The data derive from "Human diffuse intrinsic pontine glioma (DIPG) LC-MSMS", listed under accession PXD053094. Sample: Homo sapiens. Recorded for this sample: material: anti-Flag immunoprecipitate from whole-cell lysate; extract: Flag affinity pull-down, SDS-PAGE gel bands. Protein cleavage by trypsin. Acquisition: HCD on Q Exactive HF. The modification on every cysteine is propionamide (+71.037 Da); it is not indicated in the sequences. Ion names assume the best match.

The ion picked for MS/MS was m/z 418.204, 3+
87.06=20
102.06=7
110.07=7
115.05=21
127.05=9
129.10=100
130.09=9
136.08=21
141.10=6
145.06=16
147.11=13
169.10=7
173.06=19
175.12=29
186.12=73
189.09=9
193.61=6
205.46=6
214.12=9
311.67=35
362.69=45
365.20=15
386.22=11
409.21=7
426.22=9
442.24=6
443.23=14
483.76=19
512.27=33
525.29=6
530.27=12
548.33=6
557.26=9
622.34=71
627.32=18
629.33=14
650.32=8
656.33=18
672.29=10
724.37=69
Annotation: 175.12 = y1, 386.22 = y3, 193.61 = y3^2+, 443.23 = y4, 530.27 = y5, 627.32 = y6, 724.37 = y7, 362.69 = y7^2+, 483.76 = y10^2+, 512.27 = y11^2+, 115.05 = b2, 87.06 = a2
Plausible peptides: {"GGN[Deamidated]GGGKPPSGPNR": "98%"}
Modified residues: deamidation on N3 | Molecular formula: C50H81N19O19 | Calculated mass: 1251.5956 Da | Matched intensity: 36% | Bond coverage: 9 of 13 | Neutral mass: 1251.590 Da